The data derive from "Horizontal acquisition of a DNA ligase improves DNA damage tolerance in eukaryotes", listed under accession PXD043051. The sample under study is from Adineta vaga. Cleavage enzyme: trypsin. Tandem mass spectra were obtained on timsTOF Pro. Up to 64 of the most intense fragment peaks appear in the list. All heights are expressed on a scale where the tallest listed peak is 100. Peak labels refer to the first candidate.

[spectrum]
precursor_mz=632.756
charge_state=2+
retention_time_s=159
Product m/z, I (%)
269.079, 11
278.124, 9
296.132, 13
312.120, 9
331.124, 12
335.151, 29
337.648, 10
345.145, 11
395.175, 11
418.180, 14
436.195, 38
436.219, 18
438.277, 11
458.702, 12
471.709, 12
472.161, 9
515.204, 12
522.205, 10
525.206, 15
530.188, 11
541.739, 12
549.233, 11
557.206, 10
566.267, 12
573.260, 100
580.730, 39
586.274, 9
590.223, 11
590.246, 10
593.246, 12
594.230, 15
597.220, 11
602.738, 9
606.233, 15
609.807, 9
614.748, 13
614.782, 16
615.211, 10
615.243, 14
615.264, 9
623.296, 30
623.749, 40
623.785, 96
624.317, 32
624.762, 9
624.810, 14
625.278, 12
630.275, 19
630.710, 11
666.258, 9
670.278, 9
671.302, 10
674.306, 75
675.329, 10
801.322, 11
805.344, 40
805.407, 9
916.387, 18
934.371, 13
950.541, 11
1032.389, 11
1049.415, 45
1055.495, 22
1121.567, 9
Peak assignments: b3 = 331.124; y2 = 335.151; y3-H2O = 418.180; y3 = 436.195; y8²⁺ = 525.206; y4 = 573.260; y9-NH3²⁺ = 580.730; parent-H2O²⁺ = 623.749; y5 = 674.306; y6 = 805.344; y7-H2O = 916.387; y7 = 934.371; y8-NH3 = 1032.389; y8 = 1049.415
First choice: SQDEMTHTC(cam)R (very strong)
PTMs: carbamidomethylation on C9; Monoisotopic mass: 1263.4972 Da; Bonds covered: 7 of 9; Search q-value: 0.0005; Precursor neutral mass: 1263.497 Da; Residues the ladder does not order: S1-Q2, C9-R10